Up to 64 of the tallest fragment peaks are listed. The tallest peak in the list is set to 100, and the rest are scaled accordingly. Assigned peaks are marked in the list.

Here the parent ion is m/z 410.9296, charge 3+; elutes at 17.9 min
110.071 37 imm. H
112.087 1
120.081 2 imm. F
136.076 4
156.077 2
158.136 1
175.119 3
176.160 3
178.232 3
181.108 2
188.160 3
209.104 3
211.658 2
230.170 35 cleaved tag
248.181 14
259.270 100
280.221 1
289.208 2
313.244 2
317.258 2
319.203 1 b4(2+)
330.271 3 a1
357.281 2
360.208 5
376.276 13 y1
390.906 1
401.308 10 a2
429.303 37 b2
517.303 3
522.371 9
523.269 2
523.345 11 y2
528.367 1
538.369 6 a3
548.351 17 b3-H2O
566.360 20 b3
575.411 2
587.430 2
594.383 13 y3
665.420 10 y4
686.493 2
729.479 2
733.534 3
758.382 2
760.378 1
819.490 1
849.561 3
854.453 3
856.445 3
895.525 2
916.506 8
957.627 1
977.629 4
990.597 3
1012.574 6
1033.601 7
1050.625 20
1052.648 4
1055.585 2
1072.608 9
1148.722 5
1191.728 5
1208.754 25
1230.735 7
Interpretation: K[+229.1629]AHAAFK[+229.1629]
Match probability: 80%
Precursor neutral mass: 1229.767 Da

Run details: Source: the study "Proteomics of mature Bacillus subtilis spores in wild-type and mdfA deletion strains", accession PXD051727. organism=Bacillus subtilis PY79. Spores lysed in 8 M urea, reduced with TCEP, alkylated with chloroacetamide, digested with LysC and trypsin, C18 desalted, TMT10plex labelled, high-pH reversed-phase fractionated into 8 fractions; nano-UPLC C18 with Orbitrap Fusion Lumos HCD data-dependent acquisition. The sample: strain: PY79; material: mature spores; extract: high pH reversed-phase peptide fraction; fraction: 6. Protease used: trypsin.